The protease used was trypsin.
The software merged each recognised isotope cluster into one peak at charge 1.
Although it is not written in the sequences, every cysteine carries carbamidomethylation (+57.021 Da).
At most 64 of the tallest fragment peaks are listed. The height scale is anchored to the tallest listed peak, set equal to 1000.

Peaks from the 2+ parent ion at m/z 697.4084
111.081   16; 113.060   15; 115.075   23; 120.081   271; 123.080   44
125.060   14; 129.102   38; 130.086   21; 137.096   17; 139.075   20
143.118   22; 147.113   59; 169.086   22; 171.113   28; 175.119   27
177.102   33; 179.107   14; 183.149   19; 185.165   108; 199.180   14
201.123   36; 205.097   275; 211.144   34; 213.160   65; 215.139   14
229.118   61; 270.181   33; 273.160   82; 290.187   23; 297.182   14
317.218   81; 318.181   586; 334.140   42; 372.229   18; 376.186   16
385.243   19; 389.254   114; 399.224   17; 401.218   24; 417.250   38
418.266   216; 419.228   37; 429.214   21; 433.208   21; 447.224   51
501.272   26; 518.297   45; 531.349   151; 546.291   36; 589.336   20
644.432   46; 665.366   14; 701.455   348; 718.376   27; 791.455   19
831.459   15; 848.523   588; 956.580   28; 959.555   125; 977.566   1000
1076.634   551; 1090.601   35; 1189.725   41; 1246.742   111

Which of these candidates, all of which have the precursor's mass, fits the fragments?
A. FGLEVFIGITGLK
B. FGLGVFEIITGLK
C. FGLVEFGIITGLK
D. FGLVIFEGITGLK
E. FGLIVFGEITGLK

C - FGLVEFGIITGLK.

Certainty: very strong, 99%
Fragment ions: 977.566 y9, 848.523 y8, 318.181 b3, 1076.634 y10, 701.455 y7, 205.097 b2, 120.081 imm. F, 418.266 y4, 531.349 y5, 959.555 y9-H2O, 389.254 a4, 1246.742 y12, 185.165 internal LV-CO, 317.218 y3, 213.160 internal LV, 229.118 internal VE, 147.113 y1, 447.224 internal EFGI, 644.432 y6, 518.297 a5, 334.140 internal EFG, 1189.725 y11, 417.250 b4, 129.102 y1-H2O, 201.123 internal VE-CO, 546.291 b5, 177.102 a2, 270.181 internal GLV, 171.113 internal GL, 290.187 a3, 143.118 internal GL-CO, 433.208 internal VEFG, 130.086 y1-NH3, 385.243 internal GIIT, 399.224 internal GLVE, 376.186 internal VEF, 215.139 internal IT